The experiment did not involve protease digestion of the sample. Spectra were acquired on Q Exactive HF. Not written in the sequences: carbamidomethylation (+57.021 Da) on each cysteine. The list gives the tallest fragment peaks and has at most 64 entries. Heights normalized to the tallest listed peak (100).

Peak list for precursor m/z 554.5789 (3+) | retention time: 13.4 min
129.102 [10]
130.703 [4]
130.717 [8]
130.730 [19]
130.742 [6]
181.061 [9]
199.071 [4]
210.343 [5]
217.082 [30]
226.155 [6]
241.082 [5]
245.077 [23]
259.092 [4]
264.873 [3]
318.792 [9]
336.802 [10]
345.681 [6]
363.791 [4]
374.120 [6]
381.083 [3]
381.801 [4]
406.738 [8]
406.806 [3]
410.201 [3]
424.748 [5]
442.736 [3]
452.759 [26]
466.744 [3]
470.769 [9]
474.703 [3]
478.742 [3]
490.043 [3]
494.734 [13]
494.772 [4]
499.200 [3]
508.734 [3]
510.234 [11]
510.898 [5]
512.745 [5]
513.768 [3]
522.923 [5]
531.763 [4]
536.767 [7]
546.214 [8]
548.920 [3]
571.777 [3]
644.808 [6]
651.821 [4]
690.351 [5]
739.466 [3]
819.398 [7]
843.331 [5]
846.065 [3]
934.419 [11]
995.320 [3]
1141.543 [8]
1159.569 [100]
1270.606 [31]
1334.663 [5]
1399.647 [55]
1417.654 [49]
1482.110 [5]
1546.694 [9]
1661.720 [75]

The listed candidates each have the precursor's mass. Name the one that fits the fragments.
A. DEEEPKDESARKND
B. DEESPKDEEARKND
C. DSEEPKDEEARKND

Answer: A (DEEEPKDESARKND).

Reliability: 99%
Matched peaks: 217.082 is a2 | 226.155 is int(PK) | 241.082 is int(EE-H2O) | 245.077 is b2 | 259.092 is int(EE) | 345.681 is y6^2 | 374.120 is b3 | 410.201 is y7^2 | 531.763 is y9^2 | 571.777 is y10-NH3^2 | 644.808 is y11^2 | 690.351 is y6 | 819.398 is y7 | 843.331 is b7 | 934.419 is y8 | 1159.569 is y10 | 1270.606 is y11-H2O | 1399.647 is y12-H2O | 1417.654 is y12 | 1546.694 is y13 | 1661.720 is prec